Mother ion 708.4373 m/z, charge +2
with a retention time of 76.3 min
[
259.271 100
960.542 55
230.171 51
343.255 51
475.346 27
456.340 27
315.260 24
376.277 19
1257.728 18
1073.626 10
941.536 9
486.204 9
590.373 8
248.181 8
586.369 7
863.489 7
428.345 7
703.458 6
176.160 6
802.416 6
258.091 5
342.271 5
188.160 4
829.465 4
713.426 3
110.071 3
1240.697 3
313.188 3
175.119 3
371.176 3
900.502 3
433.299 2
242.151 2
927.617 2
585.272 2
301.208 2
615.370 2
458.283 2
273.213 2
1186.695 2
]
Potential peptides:
  (+229.16)-IIPC(+57.02)LDVK(+229.16), firm, 99%
Mods: a TMT 6/10/11-plex tag on the N-terminus, carbamidomethylation on C4 and a TMT 6/10/11-plex tag on K8 | Molecular formula: C59[13C]8H116N12[15N]2O16S | Monoisotopic mass: 1414.8624 Da | Explained intensity: 63% | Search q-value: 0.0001 | From protein: Imidazole glycerol phosphate synthase subunit HisF (hisF, O34727) | Residues: 6-13 | Protein's organism: Bacillus subtilis | Precursor neutral mass: 1414.860 Da
Interpreted peaks: 376.277 (y1); 475.346 (y2); 590.373 (y3); 703.458 (y4); 863.489 (y5); 960.542 (y6); 1073.626 (y7); 343.255 (b1); 456.340 (b2); 713.426 (b4); 941.536 (b6); 315.260 (a1); 428.345 (a2); 258.091 (internal-PC(+57.02)); 371.176 (internal-IPC(+57.02)); 486.204 (internal-PC(+57.02)LD); 585.272 (internal-PC(+57.02)LDV); 230.171 (tag ion)
Probable co-eluting peptide: (+229.16)-AQSVVDALLNR [z=2] - 175.119 (y1); 586.369 (y5); 615.370 (b4); 829.465 (b6); 900.502 (b7)

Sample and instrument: Taxon: Bacillus subtilis PY79. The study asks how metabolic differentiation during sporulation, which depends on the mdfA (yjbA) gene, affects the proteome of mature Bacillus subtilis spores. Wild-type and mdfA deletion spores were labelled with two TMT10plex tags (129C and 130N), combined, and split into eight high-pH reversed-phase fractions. Recorded for this sample: strain: PY79; material: mature spores; extract: high pH reversed-phase peptide fraction; fraction: 6. Enzymatic digestion was performed using trypsin. The peptides were measured on Orbitrap Fusion.